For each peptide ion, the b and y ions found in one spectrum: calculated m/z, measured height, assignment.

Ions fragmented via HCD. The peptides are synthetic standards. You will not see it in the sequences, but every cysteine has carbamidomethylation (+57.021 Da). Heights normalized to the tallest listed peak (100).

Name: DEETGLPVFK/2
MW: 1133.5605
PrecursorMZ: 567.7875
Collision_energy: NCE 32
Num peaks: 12
147.113 9 y1+
245.077 67 b2+
294.181 31 y2+
374.119 12 b3+
393.250 3 y3+
475.167 3 b4+
490.302 100 y4+
532.189 2 b5+
603.386 7 y5+
660.408 39 y6+
761.456 50 y7+
890.498 36 y8+

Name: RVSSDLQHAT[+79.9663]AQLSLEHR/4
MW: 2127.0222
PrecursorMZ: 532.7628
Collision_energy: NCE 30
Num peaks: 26
156.593 4 y2++
175.119 13 y1+
277.656 11 y4++
312.178 36 y2+
321.172 22 y5++
377.714 11 y6++
441.220 48 y3+
448.214 4 y11+++
462.238 19 b8++
477.262 3 y8++
497.757 22 b9++
525.582 7 b14+++
545.268 34 b5+
554.305 67 y4+
588.264 6 b10++
603.287 3 y10++
623.782 13 b11++
641.337 100 y5+
658.352 12 b6+
671.817 4 y11++
687.812 87 b12++
744.354 11 b13++
754.421 28 y6+
786.410 25 b7+
787.870 3 b14++
923.469 3 b8+

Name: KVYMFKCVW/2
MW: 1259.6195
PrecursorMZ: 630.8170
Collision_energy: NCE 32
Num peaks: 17
205.097 100 y1+
228.171 38 b2+
304.166 29 y2+
391.234 17 b3+
464.196 17 y3+
479.238 38 b7++
522.274 29 b4+
528.772 25 b8++
592.291 50 y4+
669.343 46 b5+
739.360 50 y5+
797.438 33 b6+
870.400 29 y6+
957.469 21 b7+
1033.463 83 y7+
1056.537 38 b8+
1132.532 12 y8+

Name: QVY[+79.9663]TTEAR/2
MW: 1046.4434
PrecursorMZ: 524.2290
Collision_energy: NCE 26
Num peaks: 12
175.119 13 y1+
228.134 14 b2+
246.156 47 y2+
375.199 35 y3+
410.665 17 y6++
460.200 14 y7++
471.164 3 b3+
476.246 61 y4+
577.294 55 y5+
802.302 6 b6+
820.324 100 y6+
919.392 7 y7+

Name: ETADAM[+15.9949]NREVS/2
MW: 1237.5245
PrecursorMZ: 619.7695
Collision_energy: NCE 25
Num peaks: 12
106.050 13 y1+
205.118 32 y2+
231.098 19 b2+
417.162 15 b4+
517.714 58 b9++
567.248 100 b10++
604.305 38 y5+
751.340 45 y6+
822.377 60 y7+
937.404 87 y8+
1008.441 34 y9+
1034.421 23 b9+

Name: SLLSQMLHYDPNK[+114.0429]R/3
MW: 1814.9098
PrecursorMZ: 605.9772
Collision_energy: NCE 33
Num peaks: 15
175.119 8 y1+
201.123 55 b2+
314.207 7 b3+
522.255 30 y7++
578.797 12 y8++
628.353 89 y4+
644.317 10 y9++
700.337 12 b12++
708.346 11 y10++
751.862 86 y11++
808.404 100 y12++
906.443 45 y6+
1043.502 45 y7+
1156.586 14 y8+
1287.626 7 y9+

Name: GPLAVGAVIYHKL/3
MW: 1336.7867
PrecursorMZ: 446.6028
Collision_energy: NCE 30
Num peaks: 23
132.102 56 y1+
155.081 100 b2+
260.197 47 y2+
268.166 35 b3+
280.663 5 y4++
337.205 16 y5++
339.203 17 b4+
386.739 5 y6++
397.256 51 y3+
422.258 10 y7++
438.271 8 b5+
450.769 35 y8++
495.293 14 b6+
500.303 30 y9++
535.821 26 y10++
560.319 65 y4+
566.330 14 b7+
592.364 14 y11++
673.403 53 y5+
772.472 28 y6+
843.509 8 y7+
900.530 63 y8+
999.599 13 y9+